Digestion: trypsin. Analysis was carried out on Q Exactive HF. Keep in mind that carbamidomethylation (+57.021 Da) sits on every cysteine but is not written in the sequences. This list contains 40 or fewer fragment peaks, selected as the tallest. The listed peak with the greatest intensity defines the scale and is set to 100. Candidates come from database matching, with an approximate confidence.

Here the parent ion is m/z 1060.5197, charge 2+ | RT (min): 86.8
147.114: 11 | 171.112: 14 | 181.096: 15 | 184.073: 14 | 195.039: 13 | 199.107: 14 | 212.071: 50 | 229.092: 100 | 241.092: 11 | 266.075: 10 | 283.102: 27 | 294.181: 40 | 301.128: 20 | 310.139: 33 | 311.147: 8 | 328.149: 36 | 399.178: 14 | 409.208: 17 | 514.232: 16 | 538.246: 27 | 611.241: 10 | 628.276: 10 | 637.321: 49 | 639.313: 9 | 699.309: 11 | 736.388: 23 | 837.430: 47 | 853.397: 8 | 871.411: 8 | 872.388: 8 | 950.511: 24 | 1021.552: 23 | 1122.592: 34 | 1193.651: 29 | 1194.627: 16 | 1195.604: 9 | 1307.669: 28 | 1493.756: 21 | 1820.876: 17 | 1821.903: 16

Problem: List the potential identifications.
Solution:
#1 NNAPTEWNATAITVVEDFK, very strong

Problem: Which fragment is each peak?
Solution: y1 = 147.114, int(PT-CO) = 171.112, int(PT-H2O) = 181.096, int(PT) = 199.107, b2-NH3 = 212.071, b2 = 229.092, b3-NH3 = 283.102, y2 = 294.181, int(WN) = 301.128, int(PTE-H2O) = 310.139, int(PTE) = 328.149, y3 = 409.208, y4 = 538.246, y5 = 637.321, int(PTEWNA) = 699.309, y6 = 736.388, y7 = 837.430, y8 = 950.511, y9 = 1021.552, y10 = 1122.592, y11 = 1193.651, y12 = 1307.669, y13 = 1493.756, y16 = 1820.876

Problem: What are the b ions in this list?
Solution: b2.

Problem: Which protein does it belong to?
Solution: Phosphoglucomutase (pgm, A0A0H2UQR8), residues 481 to 499.